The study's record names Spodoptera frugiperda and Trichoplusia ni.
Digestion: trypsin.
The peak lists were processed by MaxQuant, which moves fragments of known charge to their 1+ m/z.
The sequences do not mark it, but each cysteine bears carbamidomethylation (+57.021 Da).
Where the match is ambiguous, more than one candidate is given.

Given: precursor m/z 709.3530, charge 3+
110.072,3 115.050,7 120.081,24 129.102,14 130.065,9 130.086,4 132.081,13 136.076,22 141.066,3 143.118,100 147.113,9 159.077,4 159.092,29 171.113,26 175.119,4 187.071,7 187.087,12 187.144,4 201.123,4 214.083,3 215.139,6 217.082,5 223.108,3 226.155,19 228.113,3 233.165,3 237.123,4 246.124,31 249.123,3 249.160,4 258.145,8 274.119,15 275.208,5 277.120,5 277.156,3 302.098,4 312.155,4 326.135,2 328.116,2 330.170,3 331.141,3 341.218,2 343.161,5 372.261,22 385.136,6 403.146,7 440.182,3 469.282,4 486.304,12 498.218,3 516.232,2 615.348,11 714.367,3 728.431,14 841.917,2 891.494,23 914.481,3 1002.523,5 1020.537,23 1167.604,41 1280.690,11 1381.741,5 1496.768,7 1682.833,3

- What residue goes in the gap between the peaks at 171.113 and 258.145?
  Delta = 87.032; match: serine (S) (residue mass 87.032).

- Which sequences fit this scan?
  GISWGEDTLFEYLENPKK 99%

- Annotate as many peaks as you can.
  m/z 143.118: a2
m/z 1167.604: y9
m/z 246.124: int(SW-CO)
m/z 159.092: imm. W
m/z 171.113: b2
m/z 120.081: imm. F
m/z 891.494: y7
m/z 1020.537: y8
m/z 372.261: y3
m/z 136.076: imm. Y
m/z 226.155: int(PK)
m/z 274.119: int(SW)
m/z 129.102: y1-H2O
m/z 728.431: y6
m/z 486.304: y4
m/z 615.348: y5
m/z 1280.690: y10
m/z 147.113: y1
m/z 258.145: b3
m/z 403.146: int(GEDT)
m/z 187.071: int(GE)
m/z 1496.768: y12
m/z 215.139: int(TL)
m/z 1002.523: y8-H2O
m/z 217.082: int(DT)
m/z 1381.741: y11
m/z 277.120: int(FE)
m/z 275.208: y2
m/z 312.155: int(DTL-H2O)
m/z 249.160: int(YL-CO)
m/z 302.098: int(GED)
m/z 130.086: y1-NH3
m/z 159.077: int(GE-CO)
m/z 187.144: int(TL-CO)
m/z 469.282: y4-NH3
m/z 201.123: int(IS)
m/z 277.156: int(YL)
m/z 330.170: int(DTL)
m/z 331.141: int(SWG)
m/z 249.123: int(FE-CO)
m/z 1682.833: y14
m/z 440.182: int(FEY)
m/z 841.917: y14++

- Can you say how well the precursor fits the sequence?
  Using the theoretical m/z of 709.3529, one obtains an error of +0.2 ppm.

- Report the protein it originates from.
  Cytochrome c (LOC118272008, A0A2H1VC35, Spodoptera frugiperda), residues 61 to 78.